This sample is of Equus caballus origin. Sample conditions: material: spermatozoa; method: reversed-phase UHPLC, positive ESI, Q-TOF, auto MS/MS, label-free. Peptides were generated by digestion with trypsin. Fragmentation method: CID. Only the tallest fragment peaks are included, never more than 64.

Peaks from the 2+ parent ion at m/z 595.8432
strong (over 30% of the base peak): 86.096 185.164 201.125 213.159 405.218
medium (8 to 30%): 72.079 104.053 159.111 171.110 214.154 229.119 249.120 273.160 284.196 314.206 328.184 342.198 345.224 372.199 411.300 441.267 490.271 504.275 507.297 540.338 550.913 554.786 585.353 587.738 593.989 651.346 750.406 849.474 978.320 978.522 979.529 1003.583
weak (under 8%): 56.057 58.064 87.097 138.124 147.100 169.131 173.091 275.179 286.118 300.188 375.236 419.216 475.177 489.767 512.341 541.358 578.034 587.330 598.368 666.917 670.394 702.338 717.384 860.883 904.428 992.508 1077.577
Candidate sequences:
- LVEVVFESLR 99%
Precursor error: +1.0 ppm
Share of listed intensity explained: 50%
Cleavages seen: 7 of 9
Precursor neutral mass: 1189.672 Da
Order not fixed by the main ion series: S8-R10
Fragment ions: b2 = 213.159, a2 = 185.164, immonium L/I = 86.096, b3 = 342.198, a3 = 314.206, y5 = 651.346, b4 = 441.267, y6 = 750.406, int VEV = 328.184, immonium V = 72.079, b5 = 540.338, int VE = 229.119, y7 = 849.474, y8 = 978.522, y4 = 504.275, a5 = 512.341, y8^2+ = 489.767, precursor-NH3^2+ = 587.330, y3 = 375.236, y9 = 1077.577